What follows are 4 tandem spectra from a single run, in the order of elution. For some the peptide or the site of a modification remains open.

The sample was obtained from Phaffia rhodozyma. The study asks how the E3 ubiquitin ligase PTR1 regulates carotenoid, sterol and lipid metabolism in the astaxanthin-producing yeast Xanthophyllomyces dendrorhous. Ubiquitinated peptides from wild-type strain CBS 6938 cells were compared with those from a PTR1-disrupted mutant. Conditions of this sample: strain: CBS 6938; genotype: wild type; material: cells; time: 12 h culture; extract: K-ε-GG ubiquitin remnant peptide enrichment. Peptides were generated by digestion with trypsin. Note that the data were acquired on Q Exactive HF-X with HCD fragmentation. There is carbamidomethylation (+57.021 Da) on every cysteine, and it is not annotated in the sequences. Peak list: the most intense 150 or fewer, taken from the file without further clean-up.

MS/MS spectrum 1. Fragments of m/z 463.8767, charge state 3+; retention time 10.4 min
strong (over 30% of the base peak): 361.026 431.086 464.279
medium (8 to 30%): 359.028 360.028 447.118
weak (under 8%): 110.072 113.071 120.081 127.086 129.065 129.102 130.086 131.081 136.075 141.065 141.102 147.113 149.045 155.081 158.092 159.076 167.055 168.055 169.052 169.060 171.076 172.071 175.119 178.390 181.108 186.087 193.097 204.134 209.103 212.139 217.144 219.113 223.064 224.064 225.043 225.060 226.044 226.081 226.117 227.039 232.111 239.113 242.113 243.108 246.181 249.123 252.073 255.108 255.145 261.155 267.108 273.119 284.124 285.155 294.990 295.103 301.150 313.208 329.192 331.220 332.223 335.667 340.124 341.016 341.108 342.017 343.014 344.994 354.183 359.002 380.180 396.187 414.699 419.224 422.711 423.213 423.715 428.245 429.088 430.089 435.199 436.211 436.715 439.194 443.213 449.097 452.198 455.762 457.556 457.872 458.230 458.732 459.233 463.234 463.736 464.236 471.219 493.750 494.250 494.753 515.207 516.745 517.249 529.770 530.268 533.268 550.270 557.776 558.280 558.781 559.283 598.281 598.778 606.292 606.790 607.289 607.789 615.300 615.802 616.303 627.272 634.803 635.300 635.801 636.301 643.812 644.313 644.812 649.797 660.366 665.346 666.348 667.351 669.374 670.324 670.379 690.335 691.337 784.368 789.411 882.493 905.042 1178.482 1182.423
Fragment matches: {"147.113": "y1", "204.134": "y2", "261.155": "y3", "131.081": "y3++", "419.224": "y5", "533.268": "y6", "670.324": "y7", "335.667": "y7++", "784.368": "y8", "443.213": "y9++", "516.745": "y10++", "186.087": "b2", "243.108": "b3", "129.102": "y1-H2O", "130.086": "y1-NH3", "169.060": "b2-NH3", "226.081": "b3-NH3", "340.124": "b4-H2O", "341.108": "b4-NH3", "158.092": "a2", "457.872": "p-H2O+++", "110.072": "immonium H", "120.081": "immonium F", "517.249": "y10++ isotope"}
Best hit: QGGDFTNHNGTGGK, likely, 65%
Precursor neutral mass: 1388.608 Da

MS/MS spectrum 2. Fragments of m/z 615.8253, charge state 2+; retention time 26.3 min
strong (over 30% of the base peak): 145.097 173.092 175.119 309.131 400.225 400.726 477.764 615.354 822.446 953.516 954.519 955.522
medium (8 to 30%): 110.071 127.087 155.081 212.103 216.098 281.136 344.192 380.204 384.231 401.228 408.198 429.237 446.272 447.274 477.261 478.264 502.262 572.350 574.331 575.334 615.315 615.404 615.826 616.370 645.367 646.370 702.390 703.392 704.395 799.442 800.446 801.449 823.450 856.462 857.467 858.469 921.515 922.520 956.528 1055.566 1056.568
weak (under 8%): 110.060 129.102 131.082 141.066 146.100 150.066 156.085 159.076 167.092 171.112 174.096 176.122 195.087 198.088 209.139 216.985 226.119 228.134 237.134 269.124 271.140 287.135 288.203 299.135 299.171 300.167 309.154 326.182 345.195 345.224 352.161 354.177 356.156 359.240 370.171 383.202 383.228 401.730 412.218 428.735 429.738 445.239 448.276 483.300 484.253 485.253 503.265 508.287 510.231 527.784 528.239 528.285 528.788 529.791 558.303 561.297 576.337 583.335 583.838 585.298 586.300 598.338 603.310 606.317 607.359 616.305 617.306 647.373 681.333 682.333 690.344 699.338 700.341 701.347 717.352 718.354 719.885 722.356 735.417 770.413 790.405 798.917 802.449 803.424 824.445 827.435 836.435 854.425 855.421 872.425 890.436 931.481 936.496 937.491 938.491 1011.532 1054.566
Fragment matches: {"175.119": "y1", "345.224": "y3", "508.287": "y4", "607.359": "y5", "735.417": "y6", "822.446": "y7", "921.515": "y8", "558.303": "y10++", "309.131": "b4", "408.198": "b5", "722.356": "b8", "281.136": "a4", "380.204": "a5", "606.317": "p-H2O++", "110.071": "immonium H", "176.122": "y1 isotope", "823.450": "y7 isotope", "922.520": "y8 isotope"}
Best hit: GGGHVSQVYAVR isolated at M+1, near certain, 99%
Mods: none
Bond coverage: 8 of 11
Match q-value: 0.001
Precursor neutral mass: 1229.636 Da (M+1 peak)

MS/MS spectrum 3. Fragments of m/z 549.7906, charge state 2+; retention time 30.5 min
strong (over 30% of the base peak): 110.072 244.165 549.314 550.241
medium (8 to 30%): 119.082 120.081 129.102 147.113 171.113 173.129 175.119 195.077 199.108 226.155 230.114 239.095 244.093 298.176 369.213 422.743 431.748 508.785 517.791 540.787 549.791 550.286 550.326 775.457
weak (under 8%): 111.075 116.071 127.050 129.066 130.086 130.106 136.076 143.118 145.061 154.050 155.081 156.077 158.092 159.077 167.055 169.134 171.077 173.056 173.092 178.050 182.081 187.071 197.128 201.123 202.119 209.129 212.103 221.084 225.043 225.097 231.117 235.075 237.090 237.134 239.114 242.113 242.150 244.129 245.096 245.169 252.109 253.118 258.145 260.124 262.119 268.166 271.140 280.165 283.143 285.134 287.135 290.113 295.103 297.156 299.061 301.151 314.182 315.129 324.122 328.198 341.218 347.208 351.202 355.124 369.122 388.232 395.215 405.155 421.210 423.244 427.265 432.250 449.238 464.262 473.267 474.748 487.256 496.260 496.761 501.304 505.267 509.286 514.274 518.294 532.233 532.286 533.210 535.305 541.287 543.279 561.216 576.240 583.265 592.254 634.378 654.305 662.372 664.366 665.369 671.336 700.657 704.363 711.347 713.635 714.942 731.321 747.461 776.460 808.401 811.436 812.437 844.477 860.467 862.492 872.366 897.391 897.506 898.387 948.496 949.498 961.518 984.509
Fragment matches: {"237.090": "y2", "324.122": "y3", "704.363": "y7", "860.467": "y8", "961.518": "y9", "239.114": "b2", "395.215": "b3", "662.372": "b6", "775.457": "b7", "388.232": "b7++", "862.492": "b8", "431.748": "b8++", "505.267": "b9++", "173.092": "y2-CH4SO", "260.124": "y3-CH4SO", "844.477": "b8-H2O", "422.743": "b8-H2O++", "496.260": "b9-H2O++", "634.378": "a6", "747.461": "a7", "517.791": "p-CH4SO++", "540.787": "p-H2O++", "549.791": "p++", "268.166": "int. PGL", "110.072": "immonium H", "111.075": "immonium H isotope", "423.244": "b8-H2O++ isotope", "432.250": "b8++ isotope", "496.761": "b9-H2O++ isotope", "518.294": "p-CH4SO++ isotope", "541.287": "p-H2O++ isotope", "776.460": "b7 isotope"}
Best hit: HTRPGLLSM(ox)A, likely, 80%
Precursor neutral mass: 1097.567 Da

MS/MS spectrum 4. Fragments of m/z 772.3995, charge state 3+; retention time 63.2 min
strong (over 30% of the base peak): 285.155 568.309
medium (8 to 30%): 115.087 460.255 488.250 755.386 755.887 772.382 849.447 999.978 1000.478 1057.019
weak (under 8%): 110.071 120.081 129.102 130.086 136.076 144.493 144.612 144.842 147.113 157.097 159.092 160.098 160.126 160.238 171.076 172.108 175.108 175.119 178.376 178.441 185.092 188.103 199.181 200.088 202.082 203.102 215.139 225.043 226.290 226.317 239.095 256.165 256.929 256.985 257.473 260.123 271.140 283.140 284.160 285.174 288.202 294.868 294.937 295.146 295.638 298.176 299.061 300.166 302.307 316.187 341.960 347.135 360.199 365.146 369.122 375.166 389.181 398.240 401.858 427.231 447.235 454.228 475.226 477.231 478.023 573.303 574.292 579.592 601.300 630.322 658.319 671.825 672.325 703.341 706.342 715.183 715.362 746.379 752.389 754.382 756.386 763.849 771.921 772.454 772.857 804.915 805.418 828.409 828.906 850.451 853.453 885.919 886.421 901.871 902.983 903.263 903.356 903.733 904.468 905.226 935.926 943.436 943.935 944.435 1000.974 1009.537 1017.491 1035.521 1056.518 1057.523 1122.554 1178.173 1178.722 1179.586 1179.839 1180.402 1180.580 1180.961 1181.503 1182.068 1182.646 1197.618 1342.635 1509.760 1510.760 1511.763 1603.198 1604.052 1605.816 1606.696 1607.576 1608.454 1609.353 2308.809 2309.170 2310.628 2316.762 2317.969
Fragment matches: {"175.119": "y1", "288.202": "y2", "853.453": "y7", "427.231": "y7++", "1009.537": "y9", "1197.618": "y11", "1509.760": "y15", "755.386": "y15++", "804.915": "y16++", "300.166": "b2", "447.235": "b3", "805.418": "b7", "285.174": "y5-H2O++", "746.379": "y15-H2O++", "283.140": "b2-NH3", "110.071": "immonium H", "120.081": "immonium F", "755.887": "y15++ isotope", "756.386": "y15++ 2nd isotope", "1510.760": "y15 isotope", "1511.763": "y15 2nd isotope"}
Best hit: GK(gg)FTSAVPSGASTGVHEAVELR isolated at M+1, very likely, 90%
Mods: a diglycine remnant of ubiquitin on K2
Bond coverage: 9 of 21
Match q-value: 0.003
Precursor neutral mass: 2314.177 Da (M+1 peak)